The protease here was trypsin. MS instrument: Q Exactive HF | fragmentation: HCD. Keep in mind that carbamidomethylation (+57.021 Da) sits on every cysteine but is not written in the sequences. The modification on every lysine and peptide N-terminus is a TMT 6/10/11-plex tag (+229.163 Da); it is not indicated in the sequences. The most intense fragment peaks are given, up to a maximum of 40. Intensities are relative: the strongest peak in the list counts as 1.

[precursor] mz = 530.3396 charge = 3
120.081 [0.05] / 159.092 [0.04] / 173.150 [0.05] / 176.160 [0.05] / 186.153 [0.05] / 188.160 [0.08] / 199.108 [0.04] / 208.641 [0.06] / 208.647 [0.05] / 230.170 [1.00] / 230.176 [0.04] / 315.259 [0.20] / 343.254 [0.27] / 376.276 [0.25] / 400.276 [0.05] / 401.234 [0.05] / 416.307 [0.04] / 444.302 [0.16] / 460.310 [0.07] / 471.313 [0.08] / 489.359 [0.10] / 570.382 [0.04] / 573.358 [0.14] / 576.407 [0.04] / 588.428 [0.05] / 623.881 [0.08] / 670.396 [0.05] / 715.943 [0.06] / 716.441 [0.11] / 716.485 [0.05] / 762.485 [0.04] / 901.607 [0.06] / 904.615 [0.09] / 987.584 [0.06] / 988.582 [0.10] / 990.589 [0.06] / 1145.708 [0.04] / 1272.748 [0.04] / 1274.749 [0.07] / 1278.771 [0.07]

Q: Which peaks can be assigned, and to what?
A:
  376.28 y(1) +K
  460.31 y(3)(2+) +WK
  1145.71 y(5) +PE
  573.36 y(5)(2+)
  623.88 y(6)(2+) +T
  343.25 b(1) +L
  444.30 b(2) +T
  670.40 b(4) +PE
  901.61 y(3)-H2O
  315.26 a(1)
  416.31 a(2)
  159.09 immonium W
  230.17 whole tag

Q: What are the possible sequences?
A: LTPEWKK [0.95]

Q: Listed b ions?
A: b1, b2 and b4.